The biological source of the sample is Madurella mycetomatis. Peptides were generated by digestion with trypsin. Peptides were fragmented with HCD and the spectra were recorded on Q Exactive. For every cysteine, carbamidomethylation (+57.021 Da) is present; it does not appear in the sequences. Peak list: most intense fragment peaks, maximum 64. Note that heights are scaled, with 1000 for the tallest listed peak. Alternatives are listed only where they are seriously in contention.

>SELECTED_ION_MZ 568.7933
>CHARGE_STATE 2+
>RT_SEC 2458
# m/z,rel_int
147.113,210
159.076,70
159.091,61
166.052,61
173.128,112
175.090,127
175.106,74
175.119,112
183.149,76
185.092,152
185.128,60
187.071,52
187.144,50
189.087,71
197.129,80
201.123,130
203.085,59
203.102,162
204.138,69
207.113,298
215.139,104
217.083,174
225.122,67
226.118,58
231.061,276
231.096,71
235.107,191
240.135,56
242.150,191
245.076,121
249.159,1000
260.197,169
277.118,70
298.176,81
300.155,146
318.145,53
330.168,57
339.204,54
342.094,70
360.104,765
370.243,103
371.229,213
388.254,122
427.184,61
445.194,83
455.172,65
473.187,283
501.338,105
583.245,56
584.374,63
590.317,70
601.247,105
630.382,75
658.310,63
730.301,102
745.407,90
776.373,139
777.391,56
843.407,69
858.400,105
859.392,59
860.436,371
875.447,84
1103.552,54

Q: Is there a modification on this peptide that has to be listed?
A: None to report.

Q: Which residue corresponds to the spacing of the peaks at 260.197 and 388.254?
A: Between the peaks lies a gap of 128.057, matching glutamine (Q), for which the residue mass is 128.059.

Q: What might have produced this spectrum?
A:
1) YIDDELQLK (0.99)

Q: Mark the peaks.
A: 147.113: y1, 249.159: a2, 260.197: y2, 342.094: internal-DDE-H2O, 360.104: internal-DDE, 370.243: y3-H2O, 371.229: y3-NH3, 388.254: y3, 473.187: internal-IDDE, 501.338: y4, 630.382: y5, 745.407: y6, 843.407: y7-NH3, 860.436: y7